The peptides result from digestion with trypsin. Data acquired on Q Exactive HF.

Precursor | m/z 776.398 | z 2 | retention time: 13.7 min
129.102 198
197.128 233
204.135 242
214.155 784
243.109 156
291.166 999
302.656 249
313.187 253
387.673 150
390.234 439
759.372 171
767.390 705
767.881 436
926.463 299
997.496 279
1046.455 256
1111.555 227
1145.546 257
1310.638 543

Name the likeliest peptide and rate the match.
- QIAQNAGHDGAVVSGK (prob. 99%)

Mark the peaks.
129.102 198 y1-H2O+
197.128 233 ?
204.135 242 y2+
214.155 784 a2+
243.109 156 internal QN
291.166 999 y3+
302.656 249 ?
313.187 253 b3+
387.673 150 ?
390.234 439 y4+
759.372 171 ?
767.390 705 precursor-H2O++
767.881 436 precursor-NH3++
926.463 299 y10+
997.496 279 y11+
1046.455 256 b11-NH3+
1111.555 227 y12+
1145.546 257 b12-NH3+
1310.638 543 y14+

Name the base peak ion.
m/z 291.166 is labelled y3+, which refers to the last 3 residues (SGK), charge 1+.

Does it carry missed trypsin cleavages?
Missed sites: 0.